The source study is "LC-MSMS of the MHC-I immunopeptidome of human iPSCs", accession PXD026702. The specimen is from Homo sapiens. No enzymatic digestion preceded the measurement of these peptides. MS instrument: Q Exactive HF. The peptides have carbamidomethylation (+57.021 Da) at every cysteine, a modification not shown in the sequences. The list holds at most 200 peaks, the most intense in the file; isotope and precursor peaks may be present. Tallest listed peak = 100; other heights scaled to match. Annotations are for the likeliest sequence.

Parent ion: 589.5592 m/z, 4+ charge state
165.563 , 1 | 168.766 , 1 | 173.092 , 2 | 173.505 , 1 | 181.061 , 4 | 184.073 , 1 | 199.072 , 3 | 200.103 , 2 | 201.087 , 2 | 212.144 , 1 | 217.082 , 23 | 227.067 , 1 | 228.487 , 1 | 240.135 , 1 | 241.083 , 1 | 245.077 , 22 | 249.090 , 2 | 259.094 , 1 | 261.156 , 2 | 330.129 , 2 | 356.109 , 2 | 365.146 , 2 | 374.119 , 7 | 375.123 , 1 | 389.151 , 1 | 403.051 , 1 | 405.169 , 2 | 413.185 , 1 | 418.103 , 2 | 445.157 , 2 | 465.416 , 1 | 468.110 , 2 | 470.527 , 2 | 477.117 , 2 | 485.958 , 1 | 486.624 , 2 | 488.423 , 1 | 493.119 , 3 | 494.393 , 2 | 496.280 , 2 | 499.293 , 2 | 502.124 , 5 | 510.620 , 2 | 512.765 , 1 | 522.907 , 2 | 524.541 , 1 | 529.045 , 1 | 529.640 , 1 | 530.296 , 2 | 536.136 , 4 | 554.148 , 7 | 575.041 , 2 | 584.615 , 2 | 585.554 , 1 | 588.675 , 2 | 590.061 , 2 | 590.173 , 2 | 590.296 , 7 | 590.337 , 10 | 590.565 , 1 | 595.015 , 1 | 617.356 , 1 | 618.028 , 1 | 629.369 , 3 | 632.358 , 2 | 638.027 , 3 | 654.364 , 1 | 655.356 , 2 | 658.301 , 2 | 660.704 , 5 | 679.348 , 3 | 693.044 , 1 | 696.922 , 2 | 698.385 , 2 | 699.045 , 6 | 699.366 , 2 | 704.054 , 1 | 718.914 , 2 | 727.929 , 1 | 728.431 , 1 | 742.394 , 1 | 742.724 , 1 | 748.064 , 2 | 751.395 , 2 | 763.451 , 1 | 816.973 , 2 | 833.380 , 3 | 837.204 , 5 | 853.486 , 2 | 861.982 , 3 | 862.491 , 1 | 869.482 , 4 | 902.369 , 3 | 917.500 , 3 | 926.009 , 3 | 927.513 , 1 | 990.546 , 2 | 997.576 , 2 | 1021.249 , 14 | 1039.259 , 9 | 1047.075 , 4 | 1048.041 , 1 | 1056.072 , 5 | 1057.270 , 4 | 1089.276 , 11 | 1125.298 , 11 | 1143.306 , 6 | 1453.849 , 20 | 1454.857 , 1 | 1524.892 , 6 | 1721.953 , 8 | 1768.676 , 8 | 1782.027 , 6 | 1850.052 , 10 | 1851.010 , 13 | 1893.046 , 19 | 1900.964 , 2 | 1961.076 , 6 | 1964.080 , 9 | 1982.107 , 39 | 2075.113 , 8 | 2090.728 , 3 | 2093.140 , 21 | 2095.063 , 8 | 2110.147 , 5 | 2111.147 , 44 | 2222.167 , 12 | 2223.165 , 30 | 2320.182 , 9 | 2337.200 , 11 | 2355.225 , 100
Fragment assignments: 261.156 [y2]; 530.296 [y5]; 629.369 [y11++]; 1453.849 [y13]; 1524.892 [y14]; 1782.027 [y16]; 1982.107 [y18]; 496.280 [y18++++]; 2111.147 [y19]; 1056.072 [y19++]; 245.077 [b2]; 374.119 [b3]; 445.157 [b4]; 902.369 [b8]; 2095.063 [b19]; 1048.041 [b19++]; 2223.165 [b20]; 718.914 [y13-NH3++]; 1893.046 [y17-H2O]; 1964.080 [y18-H2O]; 2093.140 [y19-H2O]; 1047.075 [y19-H2O++]; 2222.167 [y20-H2O]; 227.067 [b2-H2O]; 356.109 [b3-H2O]; 217.082 [a2]; 2355.225 [precursor]; 173.092 [EA-CO internal]; 201.087 [EA internal]; 241.083 [EE-H2O internal]; 259.094 [EE internal]; 330.129 [EEA internal]; 375.123 [b3 M+1]; 1454.857 [y13 M+1]
Putative IDs:
  DEEAEEKAPVKKSIRDTPAKN: 99%
Mods: none
Monoisotopic mass: 2354.2078 Da
Error: -0.0 ppm
Matched intensity: 57%
Bonds covered: 10 of 20
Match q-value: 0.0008
Protein: Nucleophosmin (NPM1, P06748)
Protein positions: 183-203
Protein's organism: Homo sapiens
Measured neutral mass: 2354.208 Da